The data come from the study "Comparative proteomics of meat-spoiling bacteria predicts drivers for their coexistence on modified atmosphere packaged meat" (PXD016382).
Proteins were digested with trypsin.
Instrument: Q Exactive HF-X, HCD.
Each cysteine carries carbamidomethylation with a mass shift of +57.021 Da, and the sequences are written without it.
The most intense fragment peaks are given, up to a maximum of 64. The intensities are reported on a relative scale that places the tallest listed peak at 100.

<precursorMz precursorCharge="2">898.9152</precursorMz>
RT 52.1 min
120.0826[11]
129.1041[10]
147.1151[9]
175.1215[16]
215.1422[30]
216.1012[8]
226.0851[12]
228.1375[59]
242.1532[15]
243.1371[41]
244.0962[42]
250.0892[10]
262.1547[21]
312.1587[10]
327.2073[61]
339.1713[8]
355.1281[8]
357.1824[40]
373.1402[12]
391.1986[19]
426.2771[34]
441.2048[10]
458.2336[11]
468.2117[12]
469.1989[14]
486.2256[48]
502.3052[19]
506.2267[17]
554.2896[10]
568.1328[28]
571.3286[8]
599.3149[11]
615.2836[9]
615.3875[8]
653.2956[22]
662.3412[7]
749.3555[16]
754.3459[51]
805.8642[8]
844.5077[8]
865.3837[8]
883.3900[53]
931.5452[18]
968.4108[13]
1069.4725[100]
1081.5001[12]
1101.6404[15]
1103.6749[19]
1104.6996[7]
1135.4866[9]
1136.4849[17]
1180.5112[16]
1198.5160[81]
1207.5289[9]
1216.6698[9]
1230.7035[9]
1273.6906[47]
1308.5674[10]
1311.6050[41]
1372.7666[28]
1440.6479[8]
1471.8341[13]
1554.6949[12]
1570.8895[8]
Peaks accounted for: {"y1": 175.1215, "y2": 262.1547, "y3": 391.1986, "y4": 506.2267, "y5": 653.2956, "y6": 754.3459, "y7": 883.3900, "y8": 1069.4725, "y9": 1198.5160, "y10": 1311.6050, "y11": 1440.6479, "y12": 1554.6949, "b2": 243.1371, "b3": 357.1824, "b4": 486.2256, "b5": 599.3149, "y7-H2O": 865.3837, "y9-H2O": 1180.5112, "b3-H2O": 339.1713, "b4-H2O": 468.2117, "b4-NH3": 469.1989, "a2": 215.1422, "a4": 458.2336, "internal-EN-CO": 216.1012, "internal-EN-H2O": 226.0851, "internal-EN": 244.0962, "internal-ENE-H2O": 355.1281, "internal-ENE": 373.1402, "immonium F": 120.0826}
Match: LENELEWETFDESR
How sure: confident, 99%
Runners-up: none in contention
Mods: none; Calculated mass: 1795.7901 Da; Share of listed intensity explained: 57%; Bonds covered: 12 of 13; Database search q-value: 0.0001; Source protein: PTS sugar transporter subunit IIA (RAK27_10710, A0AAW9JV31); Protein positions: 79-92; Observed mass: 1795.816 Da; Residues whose order the peaks leave open: L1-E2
Probably co-isolated: VQVVVGDGLSSAAIGANIK [z=2] - y1 147.1151, b2 228.1375, b3 327.2073, b4 426.2771, y5 502.3052, y6 615.3875, y12 1101.6404, y13 1216.6698, y14 1273.6906, y15 1372.7666, y16 1471.8341